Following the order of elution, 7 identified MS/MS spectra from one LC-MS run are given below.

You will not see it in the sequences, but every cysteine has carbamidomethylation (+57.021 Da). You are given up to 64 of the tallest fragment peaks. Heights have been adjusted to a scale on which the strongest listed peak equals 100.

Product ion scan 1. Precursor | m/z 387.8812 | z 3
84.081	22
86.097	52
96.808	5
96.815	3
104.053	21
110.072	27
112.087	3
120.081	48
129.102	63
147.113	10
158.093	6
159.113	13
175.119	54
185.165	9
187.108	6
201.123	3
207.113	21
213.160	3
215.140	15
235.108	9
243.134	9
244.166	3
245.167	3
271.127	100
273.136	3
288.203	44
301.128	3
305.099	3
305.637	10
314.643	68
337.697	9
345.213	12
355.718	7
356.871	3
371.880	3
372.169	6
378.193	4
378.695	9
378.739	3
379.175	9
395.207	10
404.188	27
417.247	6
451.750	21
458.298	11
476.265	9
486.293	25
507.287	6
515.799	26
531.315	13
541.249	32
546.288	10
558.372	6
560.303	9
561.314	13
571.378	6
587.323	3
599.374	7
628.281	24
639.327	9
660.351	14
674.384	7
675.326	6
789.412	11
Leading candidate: MKIDKEELR
Certainty: 99%
Matched peaks:
175.119 y1
288.203 y2
417.247 y3
546.288 y4
674.384 y5
337.697 y5++
789.412 y6
395.207 y6++
451.750 y7++
515.799 y8++
158.093 y1-NH3
507.287 y8-NH3++
84.081 imm K-NH3
86.097 imm L/I
104.053 imm M
112.087 imm R-NH3

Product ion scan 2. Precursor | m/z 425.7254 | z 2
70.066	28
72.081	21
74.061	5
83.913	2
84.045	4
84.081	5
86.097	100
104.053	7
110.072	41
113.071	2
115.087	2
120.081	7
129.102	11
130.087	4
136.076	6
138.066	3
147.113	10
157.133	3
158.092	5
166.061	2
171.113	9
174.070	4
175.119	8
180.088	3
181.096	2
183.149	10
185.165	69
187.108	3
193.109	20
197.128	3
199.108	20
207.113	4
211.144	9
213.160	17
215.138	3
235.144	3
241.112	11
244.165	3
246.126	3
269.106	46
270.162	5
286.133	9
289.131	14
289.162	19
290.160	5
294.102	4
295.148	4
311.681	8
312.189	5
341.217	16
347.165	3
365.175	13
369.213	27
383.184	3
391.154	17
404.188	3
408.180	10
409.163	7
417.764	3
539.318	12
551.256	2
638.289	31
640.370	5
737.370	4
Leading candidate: IVSFDNR
Certainty: 99%
Matched peaks:
175.119 y1
289.162 y2
404.188 y3
551.256 y4
638.289 y5
213.160 b2
158.092 y1-NH3
185.165 a2
72.081 imm V
86.097 imm L/I
120.081 imm F
Probably mixed in: LPTPTPPK (2+, m/z 425.75): y1 147.113, b2 211.144, y2 244.165, b3 312.189, y3 341.217, y5 539.318, y6 640.370

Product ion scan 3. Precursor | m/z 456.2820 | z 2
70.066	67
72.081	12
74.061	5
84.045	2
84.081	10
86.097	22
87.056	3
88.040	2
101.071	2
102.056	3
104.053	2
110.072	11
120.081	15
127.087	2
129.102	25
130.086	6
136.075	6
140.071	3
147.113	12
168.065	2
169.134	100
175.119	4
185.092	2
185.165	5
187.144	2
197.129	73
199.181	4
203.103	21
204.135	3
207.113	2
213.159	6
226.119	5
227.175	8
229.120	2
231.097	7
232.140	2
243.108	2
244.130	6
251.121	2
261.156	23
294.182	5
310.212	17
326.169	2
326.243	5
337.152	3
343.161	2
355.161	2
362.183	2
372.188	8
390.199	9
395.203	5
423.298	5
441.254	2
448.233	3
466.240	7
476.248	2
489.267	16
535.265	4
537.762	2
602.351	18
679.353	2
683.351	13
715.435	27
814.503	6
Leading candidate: PVIIVENK
Certainty: 99%
Matched peaks:
147.113 y1
261.156 y2
390.199 y3
489.267 y4
602.351 y5
715.435 y6
814.503 y7
197.129 b2
310.212 b3
423.298 b4
129.102 y1-H2O
130.086 y1-NH3
244.130 y2-NH3
372.188 y3-H2O
169.134 a2
185.165 internal VI-CO
199.181 internal II-CO
213.159 internal VI
227.175 internal II
229.120 internal VE
326.243 internal VII
343.161 internal VEN
70.066 imm P
72.081 imm V
84.045 imm E-H2O
84.081 imm K-NH3
86.097 imm L/I
87.056 imm N
102.056 imm E

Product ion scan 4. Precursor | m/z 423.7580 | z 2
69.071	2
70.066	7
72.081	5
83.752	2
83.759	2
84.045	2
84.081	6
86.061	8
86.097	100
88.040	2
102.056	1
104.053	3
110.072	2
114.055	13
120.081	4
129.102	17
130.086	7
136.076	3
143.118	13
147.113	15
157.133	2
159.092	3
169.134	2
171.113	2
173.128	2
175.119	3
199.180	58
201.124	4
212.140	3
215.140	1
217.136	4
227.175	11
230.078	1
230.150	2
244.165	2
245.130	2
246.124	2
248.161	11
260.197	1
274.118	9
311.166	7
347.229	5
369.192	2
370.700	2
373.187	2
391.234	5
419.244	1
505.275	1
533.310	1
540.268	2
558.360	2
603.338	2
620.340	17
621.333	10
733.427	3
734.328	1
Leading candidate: IISWVTK
Certainty: 99%
Matched peaks:
147.113 y1
248.161 y2
347.229 y3
533.310 y4
620.340 y5
733.427 y6
227.175 b2
129.102 y1-H2O
130.086 y1-NH3
230.150 y2-H2O
199.180 a2
173.128 internal IS-CO
201.124 internal IS
246.124 internal SW-CO
274.118 internal SW
373.187 internal SWV
72.081 imm V
84.081 imm K-NH3
86.097 imm L/I
159.092 imm W

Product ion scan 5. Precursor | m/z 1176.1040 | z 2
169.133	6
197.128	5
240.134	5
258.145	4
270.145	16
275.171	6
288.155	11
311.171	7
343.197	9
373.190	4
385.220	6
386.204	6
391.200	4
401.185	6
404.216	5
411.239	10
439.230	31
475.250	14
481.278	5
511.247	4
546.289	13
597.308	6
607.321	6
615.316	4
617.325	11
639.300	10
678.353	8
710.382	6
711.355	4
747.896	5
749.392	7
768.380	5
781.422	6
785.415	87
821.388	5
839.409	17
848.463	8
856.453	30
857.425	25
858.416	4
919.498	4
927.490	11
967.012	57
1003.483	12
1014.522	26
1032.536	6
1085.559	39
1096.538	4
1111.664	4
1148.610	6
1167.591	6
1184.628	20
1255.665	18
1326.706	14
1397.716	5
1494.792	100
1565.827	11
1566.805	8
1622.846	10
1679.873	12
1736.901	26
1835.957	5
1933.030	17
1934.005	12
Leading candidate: LSSMPVGGGAPAAAVASAAPAAAAEQK
Certainty: 99%
Matched peaks:
275.171 y2
404.216 y3
475.250 y4
546.289 y5
617.325 y6
785.415 y8
856.453 y9
927.490 y10
1014.522 y11
1085.559 y12
1184.628 y13
1255.665 y14
1326.706 y15
1494.792 y17
747.896 y17++
1565.827 y18
1622.846 y19
1679.873 y20
1736.901 y21
1835.957 y22
1933.030 y23
967.012 y23++
1032.536 y24++
288.155 b3
615.316 b6
857.425 b10
1096.538 b13
1167.591 b14
1566.805 b19
258.145 y2-NH3
386.204 y3-H2O
270.145 b3-H2O
401.185 b4-H2O
597.308 b6-H2O
711.355 b8-H2O
768.380 b9-H2O
839.409 b10-H2O
169.133 internal PV-CO
197.128 internal PV
240.134 internal APA
311.171 internal PVGG
439.230 internal PVGGGA
481.278 internal PAAAVA

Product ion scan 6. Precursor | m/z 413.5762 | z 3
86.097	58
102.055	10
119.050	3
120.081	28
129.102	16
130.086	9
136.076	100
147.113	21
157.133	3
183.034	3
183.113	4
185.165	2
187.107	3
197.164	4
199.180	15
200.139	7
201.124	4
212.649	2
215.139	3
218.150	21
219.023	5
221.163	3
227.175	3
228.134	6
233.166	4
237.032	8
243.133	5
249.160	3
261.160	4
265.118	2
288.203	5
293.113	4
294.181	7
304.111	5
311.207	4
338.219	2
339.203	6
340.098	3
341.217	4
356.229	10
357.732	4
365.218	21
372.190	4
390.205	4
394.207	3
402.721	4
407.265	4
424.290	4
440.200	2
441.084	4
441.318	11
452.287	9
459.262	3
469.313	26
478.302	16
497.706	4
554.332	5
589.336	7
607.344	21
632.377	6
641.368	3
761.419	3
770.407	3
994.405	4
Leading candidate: KLNIYELFAK
Certainty: 99%
Matched peaks:
147.113 y1
218.150 y2
365.218 y3
183.113 y3++
478.302 y4
607.344 y5
770.407 y6
356.229 b3
469.313 b4
632.377 b5
761.419 b6
129.102 y1-H2O
130.086 y1-NH3
200.139 y2-H2O
201.124 y2-NH3
589.336 y5-H2O
338.219 b3-H2O
339.203 b3-NH3
452.287 b4-NH3
441.318 a4
215.139 internal EL-CO
228.134 internal LN
233.166 internal LF-CO
243.133 internal EL
261.160 internal LF
265.118 internal YE-CO
293.113 internal YE
341.217 internal LNI
372.190 internal ELF-H2O
390.205 internal ELF
86.097 imm L/I
102.055 imm E
120.081 imm F
136.076 imm Y

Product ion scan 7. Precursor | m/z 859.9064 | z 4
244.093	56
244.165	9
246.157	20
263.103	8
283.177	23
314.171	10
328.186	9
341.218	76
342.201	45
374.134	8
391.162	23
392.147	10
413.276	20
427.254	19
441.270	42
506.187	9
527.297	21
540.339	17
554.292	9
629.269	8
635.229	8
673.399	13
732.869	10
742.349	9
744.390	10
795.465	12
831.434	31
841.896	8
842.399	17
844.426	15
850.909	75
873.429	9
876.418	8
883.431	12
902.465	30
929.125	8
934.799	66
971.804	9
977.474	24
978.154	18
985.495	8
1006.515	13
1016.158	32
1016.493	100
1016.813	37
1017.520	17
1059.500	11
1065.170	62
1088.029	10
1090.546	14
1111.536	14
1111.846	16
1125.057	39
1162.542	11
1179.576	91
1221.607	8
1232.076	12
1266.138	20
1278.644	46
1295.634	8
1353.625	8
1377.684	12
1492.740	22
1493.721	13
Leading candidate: NEFDEPSSPGKPAVTDWDKDHVDLEWTPPK
Certainty: 90%
Matched peaks:
244.165 y2
341.218 y3
985.495 y8
1221.607 y10
732.869 y12++
883.431 y14++
1125.057 y19++
1266.138 y22++
844.426 y22+++
873.429 y23+++
934.799 y25+++
1016.158 y27+++
244.093 b2
391.162 b3
506.187 b4
635.229 b5
1065.170 b28+++
374.134 b3-NH3
283.177 internal PGK
328.186 internal VDL
392.147 internal EFD
554.292 internal PSSPGK
1016.493 y27+++ 13C

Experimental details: The sample comes from Psylliodes chrysocephalus. Experimental condition: material: whole body, adult females (pool of 4). The digesting enzyme was trypsin. These are HCD spectra acquired on Q Exactive.